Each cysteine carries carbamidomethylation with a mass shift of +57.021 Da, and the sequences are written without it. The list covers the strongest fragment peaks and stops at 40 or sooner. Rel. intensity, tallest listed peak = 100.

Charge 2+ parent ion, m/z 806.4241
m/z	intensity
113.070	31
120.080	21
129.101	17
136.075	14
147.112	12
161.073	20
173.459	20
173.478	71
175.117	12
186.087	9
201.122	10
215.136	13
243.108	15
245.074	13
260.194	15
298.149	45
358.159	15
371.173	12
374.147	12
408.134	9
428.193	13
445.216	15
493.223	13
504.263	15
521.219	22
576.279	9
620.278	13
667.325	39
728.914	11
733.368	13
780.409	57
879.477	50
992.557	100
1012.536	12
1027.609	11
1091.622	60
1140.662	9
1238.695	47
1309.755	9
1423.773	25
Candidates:
#1 GMGGAFVLVLYDELK	70%
#2 GMGGAFVLVLYDEIK	30%
Peak identities, taking the likeliest candidate: y8 (992.557) | y9 (1091.622) | y6 (780.409) | y7 (879.477) | y10 (1238.695) | y5 (667.325) | y13 (1423.773) | b6 (521.219) | immonium F (120.080) | a2 (161.073) | y1-H2O (129.101) | y4 (504.263) | int(DEL) (358.159) | y2 (260.194) | immonium Y (136.075) | int(DE) (245.074) | a6 (493.223) | b7 (620.278) | b8 (733.368) | b5 (374.147) | y1 (147.112) | int(YDE) (408.134) | int(GGA) (186.087)

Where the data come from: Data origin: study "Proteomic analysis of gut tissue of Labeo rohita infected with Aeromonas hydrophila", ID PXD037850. Biological source: Labeo rohita. The sample: material: intestine tissue; treatment: vehicle (PBS injection); time: 48 hours post infection. Protease: trypsin. Fragmentation was carried out by HCD, with Orbitrap Fusion as the instrument.